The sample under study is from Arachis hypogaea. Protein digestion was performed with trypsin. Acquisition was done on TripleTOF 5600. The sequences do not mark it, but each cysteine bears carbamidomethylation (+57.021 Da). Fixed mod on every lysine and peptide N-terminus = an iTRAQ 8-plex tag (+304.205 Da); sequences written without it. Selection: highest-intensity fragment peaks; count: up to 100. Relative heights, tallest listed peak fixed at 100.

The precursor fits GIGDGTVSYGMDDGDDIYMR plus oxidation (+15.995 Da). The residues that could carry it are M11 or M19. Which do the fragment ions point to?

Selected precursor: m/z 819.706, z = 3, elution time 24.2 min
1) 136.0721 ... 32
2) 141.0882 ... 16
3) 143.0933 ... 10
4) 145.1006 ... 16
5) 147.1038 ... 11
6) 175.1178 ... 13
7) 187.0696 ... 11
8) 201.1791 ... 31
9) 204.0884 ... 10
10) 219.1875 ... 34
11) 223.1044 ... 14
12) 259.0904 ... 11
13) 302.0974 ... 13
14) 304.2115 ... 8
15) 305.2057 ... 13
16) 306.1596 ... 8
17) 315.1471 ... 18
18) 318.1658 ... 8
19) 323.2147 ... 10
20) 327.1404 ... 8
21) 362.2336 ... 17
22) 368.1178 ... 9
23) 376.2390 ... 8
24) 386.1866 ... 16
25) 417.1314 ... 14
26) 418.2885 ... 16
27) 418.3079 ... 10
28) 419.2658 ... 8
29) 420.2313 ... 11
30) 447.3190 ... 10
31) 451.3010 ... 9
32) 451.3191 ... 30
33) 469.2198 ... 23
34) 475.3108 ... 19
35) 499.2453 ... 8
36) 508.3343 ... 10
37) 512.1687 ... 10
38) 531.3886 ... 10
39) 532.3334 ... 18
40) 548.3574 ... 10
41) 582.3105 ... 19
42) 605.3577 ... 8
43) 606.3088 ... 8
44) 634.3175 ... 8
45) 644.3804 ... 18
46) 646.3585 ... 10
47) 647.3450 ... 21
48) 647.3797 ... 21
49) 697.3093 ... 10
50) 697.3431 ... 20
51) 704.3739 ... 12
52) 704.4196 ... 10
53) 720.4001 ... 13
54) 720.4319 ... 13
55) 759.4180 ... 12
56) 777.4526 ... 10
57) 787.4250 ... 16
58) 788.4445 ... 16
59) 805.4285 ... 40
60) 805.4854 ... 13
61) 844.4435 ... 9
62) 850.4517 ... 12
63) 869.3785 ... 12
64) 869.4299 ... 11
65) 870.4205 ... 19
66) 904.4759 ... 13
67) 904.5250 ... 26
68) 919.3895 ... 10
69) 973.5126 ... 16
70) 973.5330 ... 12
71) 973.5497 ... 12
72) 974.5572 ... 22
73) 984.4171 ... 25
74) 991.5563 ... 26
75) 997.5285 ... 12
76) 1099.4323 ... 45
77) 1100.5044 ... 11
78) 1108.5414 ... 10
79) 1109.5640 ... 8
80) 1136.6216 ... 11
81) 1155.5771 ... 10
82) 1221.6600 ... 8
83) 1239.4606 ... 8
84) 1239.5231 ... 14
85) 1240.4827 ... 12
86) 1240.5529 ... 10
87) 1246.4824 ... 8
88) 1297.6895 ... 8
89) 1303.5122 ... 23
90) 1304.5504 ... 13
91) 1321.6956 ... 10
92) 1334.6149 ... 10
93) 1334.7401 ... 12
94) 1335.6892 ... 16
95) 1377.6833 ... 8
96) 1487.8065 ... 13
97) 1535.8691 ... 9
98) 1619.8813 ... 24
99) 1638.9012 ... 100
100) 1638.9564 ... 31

The residue carrying it is M11: GIGDGTVSYGM[+15.9949]DDGDDIYMR. Evidence: y3 at 469.2198, y8 at 984.4171 and y9 at 1099.4323. Fits M11. Does not fit M19.

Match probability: 99%
Fragment assignments: 175.1178 is y1, 306.1596 is y2, 469.2198 is y3, 582.3105 is y4, 697.3431 is y5, 869.3785 is y7, 984.4171 is y8, 1099.4323 is y9, 1246.4824 is y10, 1303.5122 is y11, 362.2336 is b1, 475.3108 is b2, 532.3334 is b3, 805.4285 is b6, 787.4250 is b6-H2O, 973.5330 is b8-H2O, 447.3190 is a2